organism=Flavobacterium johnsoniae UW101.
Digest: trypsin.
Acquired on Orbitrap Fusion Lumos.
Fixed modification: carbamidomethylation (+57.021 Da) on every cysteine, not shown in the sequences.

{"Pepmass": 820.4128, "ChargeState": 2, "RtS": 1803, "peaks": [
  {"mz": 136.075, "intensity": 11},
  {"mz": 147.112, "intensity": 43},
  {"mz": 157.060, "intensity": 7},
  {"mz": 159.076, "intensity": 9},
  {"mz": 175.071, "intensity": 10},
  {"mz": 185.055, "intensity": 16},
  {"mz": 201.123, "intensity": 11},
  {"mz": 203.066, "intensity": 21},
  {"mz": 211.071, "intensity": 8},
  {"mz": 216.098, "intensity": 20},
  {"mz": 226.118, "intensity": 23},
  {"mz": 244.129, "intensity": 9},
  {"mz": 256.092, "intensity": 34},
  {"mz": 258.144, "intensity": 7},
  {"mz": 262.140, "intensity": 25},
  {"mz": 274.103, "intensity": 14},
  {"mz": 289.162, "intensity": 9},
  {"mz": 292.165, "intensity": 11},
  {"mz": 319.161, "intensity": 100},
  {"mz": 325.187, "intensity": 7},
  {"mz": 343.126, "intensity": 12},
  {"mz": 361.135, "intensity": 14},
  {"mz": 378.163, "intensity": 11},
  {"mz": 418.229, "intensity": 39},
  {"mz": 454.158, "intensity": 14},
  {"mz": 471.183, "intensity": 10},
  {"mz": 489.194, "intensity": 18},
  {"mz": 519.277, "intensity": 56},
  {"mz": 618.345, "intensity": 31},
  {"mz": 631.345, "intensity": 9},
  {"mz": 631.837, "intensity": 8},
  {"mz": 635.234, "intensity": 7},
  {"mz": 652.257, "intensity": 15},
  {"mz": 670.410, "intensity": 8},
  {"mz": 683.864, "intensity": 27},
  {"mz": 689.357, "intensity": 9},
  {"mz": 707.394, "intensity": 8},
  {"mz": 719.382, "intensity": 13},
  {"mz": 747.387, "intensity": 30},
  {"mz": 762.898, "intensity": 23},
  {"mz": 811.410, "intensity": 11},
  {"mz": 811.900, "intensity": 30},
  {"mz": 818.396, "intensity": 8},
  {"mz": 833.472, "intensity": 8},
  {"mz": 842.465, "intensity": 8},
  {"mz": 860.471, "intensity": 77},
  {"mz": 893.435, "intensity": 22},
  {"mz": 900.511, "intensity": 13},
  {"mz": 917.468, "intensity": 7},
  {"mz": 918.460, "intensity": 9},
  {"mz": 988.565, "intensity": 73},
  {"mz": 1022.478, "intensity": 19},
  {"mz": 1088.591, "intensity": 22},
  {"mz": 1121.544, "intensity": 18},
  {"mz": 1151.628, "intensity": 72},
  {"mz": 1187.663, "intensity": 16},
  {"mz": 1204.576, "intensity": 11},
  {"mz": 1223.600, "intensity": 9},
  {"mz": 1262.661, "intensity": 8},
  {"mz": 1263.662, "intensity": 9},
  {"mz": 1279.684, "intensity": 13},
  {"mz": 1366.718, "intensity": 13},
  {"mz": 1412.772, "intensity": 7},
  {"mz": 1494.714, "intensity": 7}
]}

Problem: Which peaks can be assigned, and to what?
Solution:
147.112,y(1) +K
262.140,y(2) +D
319.161,y(3) +G
418.229,y(4) +V
519.277,y(5) +T
618.345,y(6) +V
747.387,y(7) +E
860.471,y(8) +L
988.565,y(9) +K
1151.628,y(10) +Y
1279.684,y(11) +Q
1366.718,y(12) +S
683.864,y(12)^2
719.382,y(13)^2 +A
762.898,y(14)^2 +S
203.066,b(2) +N(+0.98)S
274.103,b(3) +A
361.135,b(4) +S
489.194,b(5) +Q
652.257,b(6) +Y
893.435,b(8) +KL
1022.478,b(9) +E
1121.544,b(10) +V
244.129,y(2)-18
842.465,y(8)-18
1262.661,y(11)-17
631.345,y(11)-18^2
631.837,y(11)-17^2
185.055,b(2)-18
256.092,b(3)-18
343.126,b(4)-18
471.183,b(5)-18
635.234,b(6)-17
1204.576,b(11)-18
175.071,a(2)
811.410,precursor-18^2
811.900,precursor-17^2
159.076,internal-SA
201.123,internal-VT
216.098,internal-SQ
258.144,internal-TVG
292.165,internal-YK
136.075,immonium Y
1263.662,y(11)-17+i

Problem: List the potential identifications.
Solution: N(+0.98)SASQYKLEVTVGDK, confident

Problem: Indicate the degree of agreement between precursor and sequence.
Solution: By calculation the m/z is 820.4123, which means an error of +0.6 ppm.

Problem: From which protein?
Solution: DUF2874 domain containing protein (Fjoh_0642, A5FM85), residues 69 to 83.